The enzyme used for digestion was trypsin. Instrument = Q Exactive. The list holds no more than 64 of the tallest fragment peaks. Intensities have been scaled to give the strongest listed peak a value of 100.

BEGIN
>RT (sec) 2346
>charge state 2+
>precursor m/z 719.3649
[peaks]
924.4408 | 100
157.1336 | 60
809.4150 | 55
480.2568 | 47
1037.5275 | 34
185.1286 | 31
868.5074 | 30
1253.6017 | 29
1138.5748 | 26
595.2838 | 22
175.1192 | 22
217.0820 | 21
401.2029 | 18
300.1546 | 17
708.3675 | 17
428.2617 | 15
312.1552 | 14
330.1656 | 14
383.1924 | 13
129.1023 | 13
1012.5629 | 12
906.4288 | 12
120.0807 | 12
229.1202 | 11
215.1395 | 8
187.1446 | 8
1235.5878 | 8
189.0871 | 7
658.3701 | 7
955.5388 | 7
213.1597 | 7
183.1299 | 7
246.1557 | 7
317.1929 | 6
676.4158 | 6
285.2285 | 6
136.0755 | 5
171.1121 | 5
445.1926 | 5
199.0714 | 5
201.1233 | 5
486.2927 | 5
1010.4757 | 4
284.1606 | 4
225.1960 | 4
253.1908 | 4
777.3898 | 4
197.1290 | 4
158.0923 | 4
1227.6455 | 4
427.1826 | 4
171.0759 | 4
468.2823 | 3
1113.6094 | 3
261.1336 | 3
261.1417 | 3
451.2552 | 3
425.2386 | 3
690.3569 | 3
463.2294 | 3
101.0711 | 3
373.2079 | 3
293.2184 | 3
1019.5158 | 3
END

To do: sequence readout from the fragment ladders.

At charge 2+, a precursor m/z of 719.3649 gives a neutral mass of 1436.715 Da.

With water plus a proton (19.018) as the starting point, the y ladder from the C-terminus reads:
y1 175.1192: +156.1014 = R
y2 246.1557: +71.0365 = A
y3 317.1929: +71.0372 = A
y4 480.2568: +163.0639 = Y
y5 595.2838: +115.0270 = D
y6 708.3675: +113.0837 = L/I
y7 809.4150: +101.0475 = T
y8 924.4408: +115.0258 = D
y9 1037.5275: +113.0867 = L/I
y10 1138.5748: +101.0473 = T
y11 1253.6017: +115.0269 = D
The gap from the last y ion to the whole peptide (MH+) is 184.12, which corresponds to perhaps A + L/I (order unknown)

From the N-terminus, the b series, with one proton (1.007) as its origin:
b2 185.1286: +184.1213 = perhaps A + L/I (order unknown)
b3 300.1546: +115.0260 = D
b4 401.2029: +101.0483 = T

Together the steps give {184.1213}DTLDTLDYAAR, with each open stretch written as its mass. L stands for leucine or isoleucine, which have the same mass.

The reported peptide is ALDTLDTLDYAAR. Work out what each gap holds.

The gap of 184.1213 is AL, calculated 184.121.
The peptide's calculated mass is 1436.715 Da.

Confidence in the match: 99%
Interpreted peaks: immonium Y 136.08; a2 157.13; y1-NH3 158.09; y1 175.12; b2 185.13; internal-TL-CO 187.14; internal-DT-CO 189.09; internal-TL-H2O 197.13; internal-DT-H2O 199.07; internal-LD-CO 201.12; internal-TL 215.14; internal-DT 217.08; internal-LD 229.12; y2 246.16; b3 300.15; internal-LDT-H2O 312.16; y3 317.19; internal-LDT 330.17; a4 373.21; b4-H2O 383.19; b4 401.20; internal-DTLD 445.19; y4-NH3 463.23; y4 480.26; y5 595.28; y6-H2O 690.36; y6 708.37; y7 809.42; y8-H2O 906.43; y8 924.44; y9-H2O 1019.52; y9 1037.53; y10 1138.57; y11-H2O 1235.59; y11 1253.60